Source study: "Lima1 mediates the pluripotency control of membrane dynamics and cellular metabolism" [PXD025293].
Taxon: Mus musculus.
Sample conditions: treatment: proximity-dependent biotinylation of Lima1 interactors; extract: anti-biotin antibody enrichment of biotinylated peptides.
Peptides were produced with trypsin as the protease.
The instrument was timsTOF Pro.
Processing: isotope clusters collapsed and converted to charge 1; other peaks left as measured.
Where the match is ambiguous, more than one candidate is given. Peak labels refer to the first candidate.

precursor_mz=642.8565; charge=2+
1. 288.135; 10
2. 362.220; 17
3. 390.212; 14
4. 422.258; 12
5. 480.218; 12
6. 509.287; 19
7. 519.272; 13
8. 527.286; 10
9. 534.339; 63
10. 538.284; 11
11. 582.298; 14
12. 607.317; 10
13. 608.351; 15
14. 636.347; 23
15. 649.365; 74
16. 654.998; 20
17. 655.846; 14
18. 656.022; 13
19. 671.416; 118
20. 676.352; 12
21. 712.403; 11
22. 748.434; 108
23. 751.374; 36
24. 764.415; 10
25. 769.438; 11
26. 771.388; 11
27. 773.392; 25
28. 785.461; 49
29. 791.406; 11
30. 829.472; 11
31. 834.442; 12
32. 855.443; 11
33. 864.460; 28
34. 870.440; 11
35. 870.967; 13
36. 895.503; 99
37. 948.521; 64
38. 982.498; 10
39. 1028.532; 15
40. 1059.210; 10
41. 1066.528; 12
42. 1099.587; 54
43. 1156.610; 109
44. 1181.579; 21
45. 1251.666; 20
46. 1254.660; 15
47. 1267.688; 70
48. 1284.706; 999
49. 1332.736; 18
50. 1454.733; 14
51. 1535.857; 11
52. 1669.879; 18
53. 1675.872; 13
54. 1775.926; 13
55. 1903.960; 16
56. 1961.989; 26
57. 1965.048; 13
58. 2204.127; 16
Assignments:
362.22,a4
390.21,b4
519.27,b5-H2O
534.34,y4
608.35,a6
636.35,b6
649.37,y5
748.43,y6
751.37,b7
864.46,b8
895.50,y7
1099.59,y9
1156.61,y10
1284.71,p
Candidate peptides:
1) KGGFFVDLFVR (99%)
Elemental formula: C63H93N15O14 | Theoretical neutral mass: 1283.7026 Da | Precursor error: -3.3 ppm | Share of listed intensity explained: 66% | Bonds covered: 7 of 10 | Source protein: N-alpha-acetyltransferase 20 (Naa20, P61600) | Taxon: Mus musculus | Residues whose order the peaks leave open: G3-F4, F9-R11